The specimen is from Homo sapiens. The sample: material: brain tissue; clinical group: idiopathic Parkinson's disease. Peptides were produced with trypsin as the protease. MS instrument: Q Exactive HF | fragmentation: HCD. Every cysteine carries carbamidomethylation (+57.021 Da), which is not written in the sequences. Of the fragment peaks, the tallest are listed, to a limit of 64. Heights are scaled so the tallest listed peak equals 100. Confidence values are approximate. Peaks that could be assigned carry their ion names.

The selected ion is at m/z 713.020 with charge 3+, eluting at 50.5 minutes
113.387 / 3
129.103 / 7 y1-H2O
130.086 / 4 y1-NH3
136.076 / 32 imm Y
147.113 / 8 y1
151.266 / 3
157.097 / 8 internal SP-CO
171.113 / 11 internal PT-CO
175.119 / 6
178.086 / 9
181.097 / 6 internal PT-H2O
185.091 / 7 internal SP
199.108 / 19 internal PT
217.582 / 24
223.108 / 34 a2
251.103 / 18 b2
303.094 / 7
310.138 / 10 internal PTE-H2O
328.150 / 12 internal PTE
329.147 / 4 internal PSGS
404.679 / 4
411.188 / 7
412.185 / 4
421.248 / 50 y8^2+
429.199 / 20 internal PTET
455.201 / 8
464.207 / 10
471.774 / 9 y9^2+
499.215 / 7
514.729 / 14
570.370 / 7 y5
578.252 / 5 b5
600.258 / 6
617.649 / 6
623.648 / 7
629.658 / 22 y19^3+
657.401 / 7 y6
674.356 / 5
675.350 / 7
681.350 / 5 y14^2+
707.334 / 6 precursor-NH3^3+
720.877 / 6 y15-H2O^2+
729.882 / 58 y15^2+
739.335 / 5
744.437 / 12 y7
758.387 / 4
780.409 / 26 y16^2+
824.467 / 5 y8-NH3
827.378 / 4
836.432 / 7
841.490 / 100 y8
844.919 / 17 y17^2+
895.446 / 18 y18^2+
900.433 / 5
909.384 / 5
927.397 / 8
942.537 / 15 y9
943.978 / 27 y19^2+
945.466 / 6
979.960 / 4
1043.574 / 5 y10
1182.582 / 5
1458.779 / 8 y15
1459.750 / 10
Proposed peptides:
#1 YSPTETPSGSSTTPSSGRPLK	0.99
PTMs: none | Calculated mass: 2136.0335 Da | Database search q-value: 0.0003 | Taxon: Homo sapiens | Observed mass: 2136.038 Da